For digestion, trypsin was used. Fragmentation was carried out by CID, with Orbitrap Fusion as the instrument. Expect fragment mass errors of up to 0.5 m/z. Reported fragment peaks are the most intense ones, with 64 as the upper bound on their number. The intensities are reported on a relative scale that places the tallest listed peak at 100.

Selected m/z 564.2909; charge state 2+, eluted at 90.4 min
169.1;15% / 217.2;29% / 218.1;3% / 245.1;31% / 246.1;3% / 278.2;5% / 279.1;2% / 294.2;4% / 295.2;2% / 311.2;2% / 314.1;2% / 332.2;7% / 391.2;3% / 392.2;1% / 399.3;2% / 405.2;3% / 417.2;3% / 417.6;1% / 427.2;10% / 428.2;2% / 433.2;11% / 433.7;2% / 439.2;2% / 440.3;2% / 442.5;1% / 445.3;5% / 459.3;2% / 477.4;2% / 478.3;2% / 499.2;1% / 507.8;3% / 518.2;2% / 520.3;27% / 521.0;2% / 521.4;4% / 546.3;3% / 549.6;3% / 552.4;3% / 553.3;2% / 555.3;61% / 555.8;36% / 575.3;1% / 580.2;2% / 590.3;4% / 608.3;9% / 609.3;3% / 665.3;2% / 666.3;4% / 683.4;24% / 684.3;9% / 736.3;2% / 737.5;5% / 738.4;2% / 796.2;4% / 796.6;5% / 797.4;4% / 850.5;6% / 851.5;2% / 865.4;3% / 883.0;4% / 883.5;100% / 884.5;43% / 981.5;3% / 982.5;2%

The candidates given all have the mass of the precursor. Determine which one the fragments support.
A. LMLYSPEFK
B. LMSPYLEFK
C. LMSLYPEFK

The answer is C.

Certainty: very high
What each peak is: 294.2 -> y2, 520.3 -> y4, 683.4 -> y5, 883.5 -> y7, 507.8 -> y8^2+, 245.1 -> b2, 332.2 -> b3, 445.3 -> b4, 608.3 -> b5, 981.5 -> b8, 405.2 -> y3-18, 666.3 -> y5-17, 865.4 -> y7-18, 433.2 -> y7-18^2+, 427.2 -> b4-18, 590.3 -> b5-18, 217.2 -> a2, 555.3 -> precursor-18^2+, 428.2 -> b4-18 iso1, 609.3 -> b5 iso1, 684.3 -> y5 iso1, 884.5 -> y7 iso1, 982.5 -> b8 iso1